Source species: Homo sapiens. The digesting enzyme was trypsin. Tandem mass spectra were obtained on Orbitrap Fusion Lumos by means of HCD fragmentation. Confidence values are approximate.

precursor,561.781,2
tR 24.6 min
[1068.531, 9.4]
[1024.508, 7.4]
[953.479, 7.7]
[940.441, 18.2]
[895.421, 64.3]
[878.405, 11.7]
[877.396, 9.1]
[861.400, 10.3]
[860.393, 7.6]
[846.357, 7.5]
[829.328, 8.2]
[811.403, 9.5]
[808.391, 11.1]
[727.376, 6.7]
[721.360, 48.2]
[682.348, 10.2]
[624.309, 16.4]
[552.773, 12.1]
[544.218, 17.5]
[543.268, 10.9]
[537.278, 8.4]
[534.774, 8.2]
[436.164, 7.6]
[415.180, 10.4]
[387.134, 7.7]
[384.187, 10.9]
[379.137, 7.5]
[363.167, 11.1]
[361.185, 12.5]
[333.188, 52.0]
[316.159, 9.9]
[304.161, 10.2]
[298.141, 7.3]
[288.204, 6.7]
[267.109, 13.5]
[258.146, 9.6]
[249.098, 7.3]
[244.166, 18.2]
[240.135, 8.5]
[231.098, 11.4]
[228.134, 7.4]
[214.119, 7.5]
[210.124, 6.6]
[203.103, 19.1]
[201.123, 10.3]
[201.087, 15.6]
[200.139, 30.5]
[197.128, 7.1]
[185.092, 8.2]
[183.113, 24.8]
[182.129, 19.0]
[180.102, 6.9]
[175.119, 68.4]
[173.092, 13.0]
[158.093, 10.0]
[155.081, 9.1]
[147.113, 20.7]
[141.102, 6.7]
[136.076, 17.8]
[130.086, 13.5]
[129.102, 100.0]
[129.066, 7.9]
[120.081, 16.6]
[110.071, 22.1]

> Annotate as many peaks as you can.
m/z 175.119: y1 +R
m/z 537.278: y4 +FTN
m/z 624.309: y5 +S
m/z 721.360: y6 +P
m/z 361.185: y6 2+
m/z 808.391: y7 +S
m/z 895.421: y8 +S
m/z 228.134: b2 +QV
m/z 158.093: y1-NH3
m/z 878.405: y8-NH3
m/z 210.124: b2-H2O
m/z 298.141: b3-NH3
m/z 384.187: b4-H2O
m/z 200.139: a2
m/z 552.773: p-H2O 2+
m/z 363.167: internal FTN
m/z 120.081: imm F

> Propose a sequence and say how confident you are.
QVSSPSFTNR
Certainty: very high